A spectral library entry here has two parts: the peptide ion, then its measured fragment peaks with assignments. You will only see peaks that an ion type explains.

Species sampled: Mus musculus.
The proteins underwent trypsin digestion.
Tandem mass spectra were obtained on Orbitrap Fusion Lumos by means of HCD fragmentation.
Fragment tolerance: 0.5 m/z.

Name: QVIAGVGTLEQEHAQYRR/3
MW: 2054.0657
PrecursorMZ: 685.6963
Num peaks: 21
175.13 46 y1
200.14 343 a2
210.17 143 b2-H2O
228.07 173 b2
323.17 67 b3-H2O
324.21 112 b3-NH3
341.17 72 b3
395.22 62 b4-NH3
415.81 43 y6++
452.23 89 b5-NH3
544.44 67 y8++
665.32 43 y10++
679.79 897 prec-H2O+++
715.92 76 y11++
744.54 550 y12++
793.99 160 y13++
822.56 718 y14++
848.91 27 y15-H2O++
858.12 745 y15++
914.63 999 y16++
964.23 59 y17++
ID confidence: firm, 99%

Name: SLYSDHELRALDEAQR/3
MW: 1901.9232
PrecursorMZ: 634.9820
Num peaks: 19
136.02 184 Imm-Y
173.09 536 a2
201.15 186 b2
364.11 41 b3
374.18 21 y3
451.14 35 b4
503.21 83 y4
514.03 90 y13+++
536.46 116 y9++
568.51 580 y14+++
601.02 126 y10++
606.22 170 y15+++
618.28 68 y5
629.23 185 prec-H2O+++
669.66 282 y11++
726.76 60 y12++
770.57 534 y13++
852.16 999 y14++
908.48 34 y15++
ID confidence: firm, 99%

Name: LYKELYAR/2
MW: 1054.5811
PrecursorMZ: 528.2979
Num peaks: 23
136.05 498 Imm-Y
175.12 186 y1
246.10 62 y2
249.17 708 a2
277.23 130 b2
390.22 774 y6++
405.21 37 b3
409.19 150 y3
410.31 40 y3 isotope
471.92 690 y7++
519.51 124 prec-H2O++
522.31 420 y4
523.22 186 y4 isotope
534.29 102 b4
633.31 48 y5-H2O
651.34 999 y5
652.36 442 y5 isotope
762.51 73 y6-NH3
779.47 936 y6
780.42 525 y6 isotope
881.45 24 b7
925.46 13 y7-NH3
942.51 147 y7
ID confidence: firm, 99%

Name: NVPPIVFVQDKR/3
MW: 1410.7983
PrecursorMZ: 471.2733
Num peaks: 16
175.13 88 y1
186.06 654 a2
214.10 119 b2
303.17 311 y2
400.29 488 y10+++ or y3-H2O
551.43 428 y9++
599.95 999 y10++
620.14 81 b6
645.37 46 y5
792.44 134 y6
793.53 51 y6 isotope
891.49 87 y7
892.46 45 y7 isotope
1004.57 43 y8
1101.66 56 y9
1102.54 38 y9 isotope
ID confidence: firm, 99%